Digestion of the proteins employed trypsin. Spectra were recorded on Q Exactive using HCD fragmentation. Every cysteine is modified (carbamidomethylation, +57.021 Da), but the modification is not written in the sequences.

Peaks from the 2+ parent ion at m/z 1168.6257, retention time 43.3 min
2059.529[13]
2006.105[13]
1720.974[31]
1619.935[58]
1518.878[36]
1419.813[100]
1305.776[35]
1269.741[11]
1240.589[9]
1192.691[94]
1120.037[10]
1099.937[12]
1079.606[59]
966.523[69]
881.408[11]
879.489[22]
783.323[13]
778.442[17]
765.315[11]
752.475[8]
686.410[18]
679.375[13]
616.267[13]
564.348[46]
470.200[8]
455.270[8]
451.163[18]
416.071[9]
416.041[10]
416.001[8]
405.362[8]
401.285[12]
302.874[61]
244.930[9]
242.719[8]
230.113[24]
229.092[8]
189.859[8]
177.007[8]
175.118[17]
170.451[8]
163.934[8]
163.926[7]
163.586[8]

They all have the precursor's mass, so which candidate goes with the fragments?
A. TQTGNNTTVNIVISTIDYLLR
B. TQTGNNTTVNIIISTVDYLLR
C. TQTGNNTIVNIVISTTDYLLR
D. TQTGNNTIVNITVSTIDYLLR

B - TQTGNNTTVNIIISTVDYLLR.

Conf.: 0.99
Marked peaks:
175.118 → y1
229.092 → NN internal
230.113 → b2
401.285 → y3
564.348 → y4
616.267 → b6
679.375 → y5
778.442 → y6
879.489 → y7
966.523 → y8
1079.606 → y9
1192.691 → y10
1305.776 → y11
1419.813 → y12
1518.878 → y13
1619.935 → y14
1720.974 → y15
2006.105 → y18